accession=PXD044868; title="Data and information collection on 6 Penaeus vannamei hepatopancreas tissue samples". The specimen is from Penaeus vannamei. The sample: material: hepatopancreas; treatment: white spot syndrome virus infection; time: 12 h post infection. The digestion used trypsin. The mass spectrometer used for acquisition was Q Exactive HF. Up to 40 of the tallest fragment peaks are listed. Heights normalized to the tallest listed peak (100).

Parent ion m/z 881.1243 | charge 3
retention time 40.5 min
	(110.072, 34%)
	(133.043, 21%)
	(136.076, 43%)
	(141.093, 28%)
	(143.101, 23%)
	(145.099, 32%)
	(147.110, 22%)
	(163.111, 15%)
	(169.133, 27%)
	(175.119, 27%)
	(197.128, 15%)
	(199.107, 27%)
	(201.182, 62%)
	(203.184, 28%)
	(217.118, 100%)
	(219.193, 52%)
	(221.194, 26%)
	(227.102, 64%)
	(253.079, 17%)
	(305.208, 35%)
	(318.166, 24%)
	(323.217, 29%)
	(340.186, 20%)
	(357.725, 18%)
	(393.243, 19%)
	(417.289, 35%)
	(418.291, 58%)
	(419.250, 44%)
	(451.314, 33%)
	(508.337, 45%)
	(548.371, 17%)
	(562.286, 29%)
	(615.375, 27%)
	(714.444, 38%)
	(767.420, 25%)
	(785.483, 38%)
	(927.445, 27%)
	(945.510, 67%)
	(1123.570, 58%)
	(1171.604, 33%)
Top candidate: [iTRAQ8plex]-NPVVAC[Carbamidomethyl]PEIYAPVC[Carbamidomethyl]GSDGK[iTRAQ8plex], 0.99
Modified residues: an iTRAQ 8-plex tag on the N-terminus, carbamidomethylation on C6, carbamidomethylation on C14 and an iTRAQ 8-plex tag on K19
Mass error: +0.4 ppm
Intensity explained: 40%
Backbone bonds with an ion: 11 of 18
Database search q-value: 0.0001
Species: Penaeus vannamei
Observed mass: 2640.351 Da
Peptide ends: one end was not made by the enzyme
Peak annotations:
	(110.072, 34%) (n/a)
	(133.043, 21%) (C(cam) immonium)
	(136.076, 43%) (Y immonium)
	(141.093, 28%) (n/a)
	(143.101, 23%) (n/a)
	(145.099, 32%) (n/a)
	(147.110, 22%) (n/a)
	(163.111, 15%) (n/a)
	(169.133, 27%) (n/a)
	(175.119, 27%) (n/a)
	(197.128, 15%) (n/a)
	(199.107, 27%) (n/a)
	(201.182, 62%) (n/a)
	(203.184, 28%) (n/a)
	(217.118, 100%) (n/a)
	(219.193, 52%) (n/a)
	(221.194, 26%) (n/a)
	(227.102, 64%) (n/a)
	(253.079, 17%) (n/a)
	(305.208, 35%) (n/a)
	(318.166, 24%) (n/a)
	(323.217, 29%) (n/a)
	(340.186, 20%) (internal PEI)
	(357.725, 18%) (n/a)
	(393.243, 19%) (n/a)
	(417.289, 35%) (n/a)
	(418.291, 58%) (n/a)
	(419.250, 44%) (b1)
	(451.314, 33%) (y1)
	(508.337, 45%) (y2)
	(548.371, 17%) (n/a)
	(562.286, 29%) (y8++)
	(615.375, 27%) (b3)
	(714.444, 38%) (b4)
	(767.420, 25%) (y5)
	(785.483, 38%) (b5)
	(927.445, 27%) (y6)
	(945.510, 67%) (b6)
	(1123.570, 58%) (y8)
	(1171.604, 33%) (b8)